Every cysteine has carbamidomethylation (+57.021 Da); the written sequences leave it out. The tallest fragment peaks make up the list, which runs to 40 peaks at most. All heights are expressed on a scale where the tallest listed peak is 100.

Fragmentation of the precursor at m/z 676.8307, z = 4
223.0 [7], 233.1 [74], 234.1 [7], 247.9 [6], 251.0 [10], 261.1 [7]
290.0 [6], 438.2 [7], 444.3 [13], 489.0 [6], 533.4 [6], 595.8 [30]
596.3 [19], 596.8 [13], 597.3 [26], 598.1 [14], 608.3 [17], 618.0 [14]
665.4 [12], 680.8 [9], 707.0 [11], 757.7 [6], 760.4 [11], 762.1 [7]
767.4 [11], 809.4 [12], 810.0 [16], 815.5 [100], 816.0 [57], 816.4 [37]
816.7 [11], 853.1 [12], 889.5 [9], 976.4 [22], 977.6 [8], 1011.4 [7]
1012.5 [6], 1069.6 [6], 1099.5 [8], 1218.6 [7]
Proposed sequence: FLGSYDSSDKEKEELSEMGKPVTK - probable, 90%
Precursor error: -0.5 ppm
Intensity explained: 45%
Identified fragments: 815.5 -> y22+++; 233.1 -> a2+; 976.4 -> y9+; 444.3 -> y4+; 853.1 -> y23+++; 665.4 -> b6-H2O+ or y12-H2O++; 760.4 -> y7+; 767.4 -> y20+++; 889.5 -> y8+; 977.6 -> y9+ iso1; 261.1 -> b2+; 1011.4 -> y18++; 1218.6 -> y11+; 489.0 -> y9++

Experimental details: Taxonomy: Arabidopsis thaliana. Protein cleavage by trypsin. The measurements were made on Orbitrap Fusion. The fragment scans are low resolution (about ±0.5 m/z).